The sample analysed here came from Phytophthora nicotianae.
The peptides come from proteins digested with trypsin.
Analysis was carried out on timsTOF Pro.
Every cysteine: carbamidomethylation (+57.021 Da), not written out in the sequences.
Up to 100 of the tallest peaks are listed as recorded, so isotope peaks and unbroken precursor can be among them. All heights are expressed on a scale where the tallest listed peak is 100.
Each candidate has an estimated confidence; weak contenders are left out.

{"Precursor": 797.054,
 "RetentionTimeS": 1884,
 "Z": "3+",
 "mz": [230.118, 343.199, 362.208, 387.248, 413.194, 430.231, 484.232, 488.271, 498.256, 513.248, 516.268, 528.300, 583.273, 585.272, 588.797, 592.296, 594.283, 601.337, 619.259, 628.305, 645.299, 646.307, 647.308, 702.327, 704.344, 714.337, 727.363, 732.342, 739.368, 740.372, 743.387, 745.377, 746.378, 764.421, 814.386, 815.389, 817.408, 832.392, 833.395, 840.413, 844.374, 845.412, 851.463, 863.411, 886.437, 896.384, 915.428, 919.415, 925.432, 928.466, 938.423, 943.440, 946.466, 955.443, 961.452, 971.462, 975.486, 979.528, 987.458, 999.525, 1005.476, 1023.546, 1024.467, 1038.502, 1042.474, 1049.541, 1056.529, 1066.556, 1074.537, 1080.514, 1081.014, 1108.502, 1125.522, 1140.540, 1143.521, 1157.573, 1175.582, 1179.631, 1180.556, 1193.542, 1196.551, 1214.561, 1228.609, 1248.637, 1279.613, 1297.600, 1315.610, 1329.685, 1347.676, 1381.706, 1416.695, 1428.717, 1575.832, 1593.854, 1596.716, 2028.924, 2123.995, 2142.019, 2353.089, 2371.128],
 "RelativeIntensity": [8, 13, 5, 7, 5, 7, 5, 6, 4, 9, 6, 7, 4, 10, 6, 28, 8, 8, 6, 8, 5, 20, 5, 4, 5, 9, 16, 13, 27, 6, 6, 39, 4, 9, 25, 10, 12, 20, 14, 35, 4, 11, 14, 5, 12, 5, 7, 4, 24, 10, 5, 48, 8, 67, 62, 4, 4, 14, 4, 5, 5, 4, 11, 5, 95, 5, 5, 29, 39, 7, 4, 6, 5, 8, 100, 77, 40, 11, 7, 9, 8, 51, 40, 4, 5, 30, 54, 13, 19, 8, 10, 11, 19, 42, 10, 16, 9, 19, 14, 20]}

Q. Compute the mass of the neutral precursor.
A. The calculation (m/z − 1.00728) × 3 returns 2388.140 Da.

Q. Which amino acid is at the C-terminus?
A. K (lysine).

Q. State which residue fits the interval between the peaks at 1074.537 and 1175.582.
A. The step is 101.045; threonine (T) has residue mass 101.048 and matches it.

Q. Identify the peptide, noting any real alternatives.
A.
1. TQLSTDVSEITATSDTFETNTK: high, 99%

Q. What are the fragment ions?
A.
  230.118 b2
  343.199 b3
  362.208 y3
  430.231 b4
  592.296 y5
  646.307 b6
  647.308 b6 13C
  727.363 b7-H2O
  739.368 y6
  740.372 y6 13C
  745.377 b7
  746.378 b7 13C
  840.413 y7
  863.411 y16-H2O^2+
  938.423 y8-NH3
  943.440 b9-H2O
  955.443 y8
  961.452 b9
  971.462 y18-H2O^2+
  1024.467 y9-H2O
  1042.474 y9
  1056.529 b10-H2O
  1074.537 b10
  1080.514 y20^2+
  1081.014 y20^2+ 13C
  1125.522 y10-H2O
  1143.521 y10
  1157.573 b11-H2O
  1175.582 b11
  1196.551 y11-H2O
  1214.561 y11
  1228.609 b12-H2O
  1297.600 y12-H2O
  1315.610 y12
  1347.676 b13
  1416.695 b14-H2O
  2028.924 y19-H2O
  2142.019 y20-H2O
Probable co-eluting peptide: LVDSLSQSYDVIVR (2+, m/z 797.43): y7 851.463, y8 979.528, y9 1066.556, y12 1381.706